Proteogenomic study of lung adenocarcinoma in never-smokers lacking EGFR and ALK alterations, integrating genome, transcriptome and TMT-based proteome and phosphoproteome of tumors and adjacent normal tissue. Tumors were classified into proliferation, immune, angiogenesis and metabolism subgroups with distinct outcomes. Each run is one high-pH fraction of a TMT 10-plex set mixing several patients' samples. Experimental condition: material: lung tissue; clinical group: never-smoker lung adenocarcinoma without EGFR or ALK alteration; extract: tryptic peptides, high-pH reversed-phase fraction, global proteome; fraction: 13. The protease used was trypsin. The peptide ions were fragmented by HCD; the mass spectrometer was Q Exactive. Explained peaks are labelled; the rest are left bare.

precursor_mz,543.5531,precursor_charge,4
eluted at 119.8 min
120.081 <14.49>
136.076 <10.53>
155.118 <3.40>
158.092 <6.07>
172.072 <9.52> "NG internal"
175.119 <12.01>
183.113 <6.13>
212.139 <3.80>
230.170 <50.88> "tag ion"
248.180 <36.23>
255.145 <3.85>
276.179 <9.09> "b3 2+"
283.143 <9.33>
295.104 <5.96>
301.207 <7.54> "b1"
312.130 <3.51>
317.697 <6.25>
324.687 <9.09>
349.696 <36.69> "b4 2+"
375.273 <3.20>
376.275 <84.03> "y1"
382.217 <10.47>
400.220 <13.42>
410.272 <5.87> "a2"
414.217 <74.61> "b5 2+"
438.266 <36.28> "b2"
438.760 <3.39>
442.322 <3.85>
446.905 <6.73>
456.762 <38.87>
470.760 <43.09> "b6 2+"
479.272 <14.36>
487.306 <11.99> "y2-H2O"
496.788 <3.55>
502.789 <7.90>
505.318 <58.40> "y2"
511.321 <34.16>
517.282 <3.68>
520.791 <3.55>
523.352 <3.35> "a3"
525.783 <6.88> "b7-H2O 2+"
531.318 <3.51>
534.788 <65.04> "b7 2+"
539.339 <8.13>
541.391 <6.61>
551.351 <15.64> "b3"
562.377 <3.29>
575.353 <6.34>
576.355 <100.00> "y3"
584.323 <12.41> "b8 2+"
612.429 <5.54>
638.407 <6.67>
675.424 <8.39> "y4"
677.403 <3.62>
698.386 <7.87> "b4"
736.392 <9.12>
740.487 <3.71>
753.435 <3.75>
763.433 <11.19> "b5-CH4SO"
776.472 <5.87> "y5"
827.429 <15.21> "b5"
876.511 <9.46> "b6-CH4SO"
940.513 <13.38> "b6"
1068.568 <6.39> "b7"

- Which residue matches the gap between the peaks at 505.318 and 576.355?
  The two peaks differ by 71.037; this matches alanine (A), residue mass 71.037.

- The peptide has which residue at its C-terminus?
  Residue: lysine (K).

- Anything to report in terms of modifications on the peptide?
  Yes, the peptide is modified: a TMT 6/10/11-plex tag on the N-terminus, oxidation on M4 and a TMT 6/10/11-plex tag on K16.

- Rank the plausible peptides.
  (+229.16)-AHLM(+15.99)EIQVNGGTVAEK(+229.16) (almost certain, 99%)

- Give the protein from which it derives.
  Large ribosomal subunit protein uL3 (RPL3, P39023), residues 178 to 193.

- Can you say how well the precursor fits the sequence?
  The calculated m/z equals 543.5528; accordingly, the error equals +0.5 ppm.

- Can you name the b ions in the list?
  b1, b2, b3, b4, b5, b6, b7 and b8.